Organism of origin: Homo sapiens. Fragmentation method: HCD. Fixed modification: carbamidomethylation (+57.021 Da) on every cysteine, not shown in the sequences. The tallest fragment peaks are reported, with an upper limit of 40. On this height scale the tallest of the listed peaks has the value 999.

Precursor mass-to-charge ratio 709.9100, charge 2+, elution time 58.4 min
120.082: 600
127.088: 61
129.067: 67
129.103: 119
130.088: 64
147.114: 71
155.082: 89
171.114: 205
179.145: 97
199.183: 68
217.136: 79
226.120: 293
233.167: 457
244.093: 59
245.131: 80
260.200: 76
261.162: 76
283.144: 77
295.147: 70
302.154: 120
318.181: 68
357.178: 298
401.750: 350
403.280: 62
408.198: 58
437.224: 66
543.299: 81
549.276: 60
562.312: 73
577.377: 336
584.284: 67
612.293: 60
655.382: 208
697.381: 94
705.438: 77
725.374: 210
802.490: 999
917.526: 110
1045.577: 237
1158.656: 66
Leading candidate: FILGADPQFGLIK (0.99)
PTMs: none; Monoisotopic mass: 1417.7969 Da; Mass error: +6.0 ppm; Explained intensity: 72%; Bonds covered: 8 of 12; Species: Homo sapiens; Residues whose order the peaks leave open: F1-I2, G4-A5, F9-L11
Fragment assignments: y1 = 147.114, y2 = 260.200, y5 = 577.377, y6 = 705.438, y7 = 802.490, y7++ = 401.750, y8 = 917.526, y10 = 1045.577, y11 = 1158.656, b2 = 261.162, y1-H2O = 129.103, y1-NH3 = 130.088, a2 = 233.167, int GA = 129.067, int LG = 171.114, int PQ = 226.120, int GAD = 244.093, int LGAD = 357.178, int PQFGL = 543.299, imm. F = 120.082